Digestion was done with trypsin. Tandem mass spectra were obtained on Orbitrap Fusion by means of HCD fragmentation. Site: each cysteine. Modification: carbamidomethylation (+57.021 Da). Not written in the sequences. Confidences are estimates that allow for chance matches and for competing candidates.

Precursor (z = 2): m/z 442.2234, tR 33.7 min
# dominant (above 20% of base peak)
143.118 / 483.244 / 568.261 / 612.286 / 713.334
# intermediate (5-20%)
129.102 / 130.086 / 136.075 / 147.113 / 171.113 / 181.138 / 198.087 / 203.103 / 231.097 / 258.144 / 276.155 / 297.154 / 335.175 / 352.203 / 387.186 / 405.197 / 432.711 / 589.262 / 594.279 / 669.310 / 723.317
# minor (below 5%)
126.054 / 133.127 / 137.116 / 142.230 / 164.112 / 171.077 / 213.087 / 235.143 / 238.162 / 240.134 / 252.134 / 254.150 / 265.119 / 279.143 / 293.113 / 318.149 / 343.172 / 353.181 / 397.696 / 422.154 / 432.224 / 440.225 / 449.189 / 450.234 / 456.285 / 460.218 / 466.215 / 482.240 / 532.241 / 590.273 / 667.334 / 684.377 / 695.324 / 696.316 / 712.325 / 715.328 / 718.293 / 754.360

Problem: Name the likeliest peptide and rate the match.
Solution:
1. AVTEMNGR(+6) (99%)

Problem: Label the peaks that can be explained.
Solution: 143.118 [a2], 164.112 [y1-NH3], 171.113 [b2], 181.138 [y1], 203.103 [int. TE-CO], 213.087 [int. TE-H2O], 231.097 [int. TE], 238.162 [y2], 254.150 [b3-H2O], 335.175 [y3-NH3], 352.203 [y3], 397.696 [y7-H2O²⁺], 466.215 [y4-NH3], 483.244 [y4], 532.241 [b5], 594.279 [y5-H2O], 612.286 [y5], 695.324 [y6-H2O], 713.334 [y6]

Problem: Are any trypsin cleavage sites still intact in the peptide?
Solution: Zero.

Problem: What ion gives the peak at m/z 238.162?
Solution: m/z 238.162 is labelled y2, which refers to the last 2 residues (GR), charge 1+.